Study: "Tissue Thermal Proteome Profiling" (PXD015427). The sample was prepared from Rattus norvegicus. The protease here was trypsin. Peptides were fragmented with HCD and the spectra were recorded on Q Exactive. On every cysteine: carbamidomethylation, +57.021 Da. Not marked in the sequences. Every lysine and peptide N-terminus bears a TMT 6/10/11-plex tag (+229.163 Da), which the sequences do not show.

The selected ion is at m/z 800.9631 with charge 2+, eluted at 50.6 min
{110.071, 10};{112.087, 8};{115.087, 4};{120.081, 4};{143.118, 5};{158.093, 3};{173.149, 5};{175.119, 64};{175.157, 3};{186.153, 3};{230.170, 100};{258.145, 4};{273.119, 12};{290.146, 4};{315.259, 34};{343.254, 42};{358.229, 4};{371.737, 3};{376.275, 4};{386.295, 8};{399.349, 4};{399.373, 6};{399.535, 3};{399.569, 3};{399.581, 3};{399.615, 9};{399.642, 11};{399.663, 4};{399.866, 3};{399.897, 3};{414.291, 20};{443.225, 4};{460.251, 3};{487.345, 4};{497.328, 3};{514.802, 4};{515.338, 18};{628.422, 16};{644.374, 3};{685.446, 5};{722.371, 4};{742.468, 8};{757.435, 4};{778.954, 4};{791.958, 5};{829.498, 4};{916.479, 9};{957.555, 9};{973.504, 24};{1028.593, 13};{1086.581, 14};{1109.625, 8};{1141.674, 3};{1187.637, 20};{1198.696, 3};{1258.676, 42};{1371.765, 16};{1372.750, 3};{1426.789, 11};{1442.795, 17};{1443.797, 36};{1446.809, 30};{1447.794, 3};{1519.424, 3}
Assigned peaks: y1 (175.119); y2 (290.146); y4 (460.251); y6 (644.374); y9 (916.479); y10 (973.504); y11 (1086.581); y12 (1187.637); y13 (1258.676); b1 (343.254); b2 (414.291); b3 (515.338); b4 (628.422); b5 (685.446); b6 (742.468); b7 (829.498); b8 (957.555); b9 (1028.593); b10 (1141.674); b11 (1198.696); y1-NH3 (158.093); y2-NH3 (273.119); y4-NH3 (443.225); b3-H2O (497.328); a1 (315.259); a2 (386.295); a3 (487.345); precursor-H2O²⁺ (791.958); R-NH3 immonium (112.087); intact tag (230.170)
Potential peptides: {"LATLGGSQALGLDR": 0.99}
Mass error: -1.9 ppm
Explained intensity: 68%
Cleavages seen: 13 of 13
Source protein: Guanine deaminase (Gda, Q9WTT6)
Position in protein: 371-384
Observed mass: 1599.912 Da